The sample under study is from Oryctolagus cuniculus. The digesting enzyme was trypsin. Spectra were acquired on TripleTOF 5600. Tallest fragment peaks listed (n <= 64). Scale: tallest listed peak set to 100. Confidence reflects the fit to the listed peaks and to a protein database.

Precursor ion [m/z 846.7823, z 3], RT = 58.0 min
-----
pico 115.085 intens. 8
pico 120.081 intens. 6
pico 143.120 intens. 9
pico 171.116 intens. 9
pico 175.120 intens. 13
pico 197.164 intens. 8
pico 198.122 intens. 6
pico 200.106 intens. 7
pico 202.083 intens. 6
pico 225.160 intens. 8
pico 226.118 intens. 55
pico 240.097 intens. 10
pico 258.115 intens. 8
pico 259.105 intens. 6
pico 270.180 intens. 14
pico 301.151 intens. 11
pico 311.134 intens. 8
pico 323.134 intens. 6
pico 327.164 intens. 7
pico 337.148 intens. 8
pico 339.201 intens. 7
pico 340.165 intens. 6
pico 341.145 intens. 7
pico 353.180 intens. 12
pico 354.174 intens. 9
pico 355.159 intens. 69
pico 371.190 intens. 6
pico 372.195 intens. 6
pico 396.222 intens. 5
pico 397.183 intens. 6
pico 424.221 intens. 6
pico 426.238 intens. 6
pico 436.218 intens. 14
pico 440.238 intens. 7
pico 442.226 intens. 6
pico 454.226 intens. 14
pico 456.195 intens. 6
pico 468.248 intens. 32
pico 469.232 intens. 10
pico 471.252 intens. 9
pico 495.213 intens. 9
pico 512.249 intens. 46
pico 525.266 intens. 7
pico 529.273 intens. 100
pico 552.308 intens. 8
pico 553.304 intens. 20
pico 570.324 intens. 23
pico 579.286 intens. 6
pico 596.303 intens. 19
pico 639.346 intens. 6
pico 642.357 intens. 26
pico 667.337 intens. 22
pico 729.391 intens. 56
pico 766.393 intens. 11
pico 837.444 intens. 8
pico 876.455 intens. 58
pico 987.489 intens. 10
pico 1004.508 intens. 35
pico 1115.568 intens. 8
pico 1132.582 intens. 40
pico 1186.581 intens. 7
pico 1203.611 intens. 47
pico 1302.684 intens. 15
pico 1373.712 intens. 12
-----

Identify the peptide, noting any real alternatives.
GLVSNVPQELQAVAQQFSLPQER
Chance of being right: 99%

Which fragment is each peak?
175.120: y1
529.273: y4
642.357: y5
729.391: y6
876.455: y7
1004.508: y8
1132.582: y9
1203.611: y10
1302.684: y11
1373.712: y12
270.180: b3
471.252: b5
570.324: b6
512.249: y4-NH3
987.489: y8-NH3
1186.581: y10-NH3
339.201: b4-H2O
454.226: b5-NH3
552.308: b6-H2O
553.304: b6-NH3
143.120: a2
198.122: int PQ-CO
202.083: int SN
226.118: int PQ
301.151: int VSN
337.148: int PQE-H2O
353.180: int QEL-H2O
355.159: int PQE
371.190: int QEL
426.238: int SLPQ
468.248: int PQEL
596.303: int PQELQ
667.337: int PQELQA
120.081: Imm-F

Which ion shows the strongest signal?
The peak at m/z 529.273 is assigned to y4, which represents the last 4 residues (PQER), charge 1+.

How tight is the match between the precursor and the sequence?
The calculated m/z comes out at 846.7819, for an error of +0.5 ppm.

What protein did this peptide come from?
Prominin 2 (PROM2, G1SMB9), residues 199 to 221.